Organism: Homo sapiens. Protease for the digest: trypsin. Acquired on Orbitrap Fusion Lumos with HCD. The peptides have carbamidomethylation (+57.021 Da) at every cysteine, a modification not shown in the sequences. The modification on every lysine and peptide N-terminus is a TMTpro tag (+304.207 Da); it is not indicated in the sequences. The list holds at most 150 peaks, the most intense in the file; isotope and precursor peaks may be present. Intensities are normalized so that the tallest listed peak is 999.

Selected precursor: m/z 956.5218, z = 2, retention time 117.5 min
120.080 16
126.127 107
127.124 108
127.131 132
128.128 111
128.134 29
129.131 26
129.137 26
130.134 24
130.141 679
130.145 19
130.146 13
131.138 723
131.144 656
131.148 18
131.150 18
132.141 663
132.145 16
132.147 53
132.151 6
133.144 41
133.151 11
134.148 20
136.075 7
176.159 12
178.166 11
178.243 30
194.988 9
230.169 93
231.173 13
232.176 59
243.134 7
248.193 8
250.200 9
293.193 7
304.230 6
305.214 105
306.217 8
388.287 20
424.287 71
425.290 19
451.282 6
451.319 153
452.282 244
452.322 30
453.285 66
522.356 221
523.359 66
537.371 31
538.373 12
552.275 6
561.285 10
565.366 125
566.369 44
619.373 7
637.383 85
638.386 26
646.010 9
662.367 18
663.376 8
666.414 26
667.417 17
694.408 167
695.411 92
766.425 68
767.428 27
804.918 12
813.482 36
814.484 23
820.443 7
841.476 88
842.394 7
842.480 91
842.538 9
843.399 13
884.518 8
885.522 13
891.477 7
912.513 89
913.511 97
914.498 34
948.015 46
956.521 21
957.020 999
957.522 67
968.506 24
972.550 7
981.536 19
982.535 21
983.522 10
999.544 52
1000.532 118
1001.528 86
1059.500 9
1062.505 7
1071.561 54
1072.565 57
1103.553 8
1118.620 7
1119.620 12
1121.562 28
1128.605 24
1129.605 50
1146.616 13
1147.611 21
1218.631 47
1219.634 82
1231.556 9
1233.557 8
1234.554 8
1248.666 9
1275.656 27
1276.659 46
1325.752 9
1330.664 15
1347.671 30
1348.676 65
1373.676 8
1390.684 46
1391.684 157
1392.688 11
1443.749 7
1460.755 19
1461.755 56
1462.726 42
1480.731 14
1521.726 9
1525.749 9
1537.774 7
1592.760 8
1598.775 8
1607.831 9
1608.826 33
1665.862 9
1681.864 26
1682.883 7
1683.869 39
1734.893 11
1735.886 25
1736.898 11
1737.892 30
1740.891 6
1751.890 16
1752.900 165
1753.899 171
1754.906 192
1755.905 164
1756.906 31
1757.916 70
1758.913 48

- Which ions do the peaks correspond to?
  451.32 = y1+ +K, 522.36 = y2+ +A, 637.38 = y3+ +D, 766.43 = y4+ +E, 1000.53 = y6+ +SF, 1071.56 = y7+ +A, 1218.63 = y8+ +F, 1347.67 = y9+ +E, 1460.76 = y10+ +I, 452.28 = b1+ +F, 565.37 = b2+ +I, 694.41 = b3+ +E, 841.48 = b4+ +F, 912.51 = b5+ +A, 999.54 = b6+ +S, 1146.62 = b7+ +F, 1275.66 = b8+ +E, 1390.68 = b9+ +D, 619.37 = y3-H2O+, 981.54 = b6-H2O+, 1128.61 = b7-H2O+, 424.29 = a1+, 537.37 = a2+, 666.41 = a3+, 813.48 = a4+, 884.52 = a5+, 1118.62 = a7+, 948.02 = parent-NH3++, 956.52 = parent++, 243.13 = int IE, 120.08 = immonium F, 305.21 = tag ion, 126.13 = reporter, 127.12 = reporter, 127.13 = reporter, 128.13 = reporter, 128.13 = reporter, 129.13 = reporter, 129.14 = reporter, 130.13 = reporter, 130.14 = reporter, 130.15 = reporter, 130.15 = reporter, 131.14 = reporter, 131.14 = reporter, 131.15 = reporter, 131.15 = reporter, 132.14 = reporter, 132.15 = reporter, 132.15 = reporter, 132.15 = reporter, 133.14 = reporter, 133.15 = reporter, 134.15 = reporter, 306.22 = tag ion isotope, 425.29 = a1+ isotope, 452.32 = y1+ isotope, 453.29 = b1+ isotope, 523.36 = y2+ isotope, 538.37 = a2+ isotope, 566.37 = b2+ isotope, 638.39 = y3+ isotope, 667.42 = a3+ isotope, 695.41 = b3+ isotope, 767.43 = y4+ isotope, 814.48 = a4+ isotope, 842.48 = b4+ isotope, 913.51 = b5+ isotope, 982.54 = b6-H2O+ isotope, 1001.53 = y6+ isotope, 1072.57 = y7+ isotope

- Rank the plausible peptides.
  FIEFASFEDAK - firm, 99%